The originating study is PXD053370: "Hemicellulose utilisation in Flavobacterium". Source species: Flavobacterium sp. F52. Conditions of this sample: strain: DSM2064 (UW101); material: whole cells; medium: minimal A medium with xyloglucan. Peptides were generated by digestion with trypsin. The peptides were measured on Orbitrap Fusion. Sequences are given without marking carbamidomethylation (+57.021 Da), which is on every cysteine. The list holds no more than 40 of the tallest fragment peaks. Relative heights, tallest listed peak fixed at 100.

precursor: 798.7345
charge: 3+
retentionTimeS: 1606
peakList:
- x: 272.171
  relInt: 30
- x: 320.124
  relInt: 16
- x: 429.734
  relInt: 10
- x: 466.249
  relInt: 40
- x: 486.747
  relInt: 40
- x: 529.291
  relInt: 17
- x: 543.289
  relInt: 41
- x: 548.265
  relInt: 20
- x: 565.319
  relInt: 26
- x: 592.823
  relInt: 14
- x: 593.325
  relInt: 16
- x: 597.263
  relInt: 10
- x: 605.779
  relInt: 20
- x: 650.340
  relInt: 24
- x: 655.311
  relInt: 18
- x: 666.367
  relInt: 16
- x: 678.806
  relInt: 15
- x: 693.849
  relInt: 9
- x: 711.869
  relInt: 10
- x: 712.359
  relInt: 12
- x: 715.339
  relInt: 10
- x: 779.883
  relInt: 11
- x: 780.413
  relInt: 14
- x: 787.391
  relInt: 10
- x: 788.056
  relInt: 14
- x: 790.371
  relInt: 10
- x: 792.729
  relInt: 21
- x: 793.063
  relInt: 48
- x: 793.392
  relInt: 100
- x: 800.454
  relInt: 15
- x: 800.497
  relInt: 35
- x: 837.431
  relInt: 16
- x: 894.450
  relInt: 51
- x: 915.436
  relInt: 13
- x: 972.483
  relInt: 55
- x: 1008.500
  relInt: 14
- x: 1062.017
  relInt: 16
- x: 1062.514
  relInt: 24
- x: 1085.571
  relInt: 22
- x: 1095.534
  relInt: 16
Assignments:
272.171: y2 +PR
466.249: y4 +GH
565.319: y5 +V
666.367: y6 +T
780.413: y7 +N
837.431: y8 +G
894.450: y9 +G
1008.500: y10 +N
1095.534: y11 +S
548.265: y11 2+
605.779: y12 2+ +D
655.311: y13 2+ +V
711.869: y14 2+ +L
972.483: b9
486.747: b9 2+
1085.571: b10 +L
543.289: b10 2+
592.823: b11 2+ +V
650.340: b12 2+ +D
693.849: b13 2+ +S
915.436: b18 2+
1062.017: b21 2+ +VGH
597.263: y12-NH3 2+
792.729: parent-H2O 3+
793.063: parent-NH3 3+
593.325: b11 2+ isotope
793.392: parent-NH3 3+ isotope
1062.514: b21 2+ isotope
Candidate sequences:
- LANRPSAFDLVDSNGGNTVGHPR 99%
Mods: none
Calculated monoisotopic mass: 2393.1836 Da
Error: -0.8 ppm
Explained intensity: 81%
Bond coverage: 12 of 22
Residues whose order the peaks leave open: L1-D9, G20-H21, P22-R23